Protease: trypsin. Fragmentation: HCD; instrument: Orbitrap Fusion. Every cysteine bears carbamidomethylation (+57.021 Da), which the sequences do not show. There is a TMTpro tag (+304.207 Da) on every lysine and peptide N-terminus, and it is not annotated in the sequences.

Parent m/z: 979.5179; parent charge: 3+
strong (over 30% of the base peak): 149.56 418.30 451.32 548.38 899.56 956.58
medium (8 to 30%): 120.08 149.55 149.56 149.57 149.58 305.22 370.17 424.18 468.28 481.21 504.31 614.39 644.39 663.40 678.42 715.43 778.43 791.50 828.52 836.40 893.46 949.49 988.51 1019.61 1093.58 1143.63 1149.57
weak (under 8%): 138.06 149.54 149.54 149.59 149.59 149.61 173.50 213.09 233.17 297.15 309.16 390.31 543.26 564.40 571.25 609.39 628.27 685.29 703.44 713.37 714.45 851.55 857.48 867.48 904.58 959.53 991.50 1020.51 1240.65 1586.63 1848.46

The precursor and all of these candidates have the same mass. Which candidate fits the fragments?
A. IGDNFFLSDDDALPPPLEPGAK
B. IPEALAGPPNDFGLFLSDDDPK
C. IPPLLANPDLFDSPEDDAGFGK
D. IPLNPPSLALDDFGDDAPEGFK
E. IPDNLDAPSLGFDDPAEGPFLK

Choice B, IPEALAGPPNDFGLFLSDDDPK.

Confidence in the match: very likely
Fragment ions:
548.38,y2
418.30,b1
956.58,b7
451.32,y1
899.56,b6
715.43,b4
424.18,internal PPND
828.52,b5
305.22,whole tag
120.08,Imm-F
1093.58,y7
663.40,y3
644.39,b3
778.43,y4
893.46,y5
628.27,internal PPNDFG
390.31,a1
1240.65,y8
571.25,internal PPNDF
309.16,internal PPN
213.09,internal DP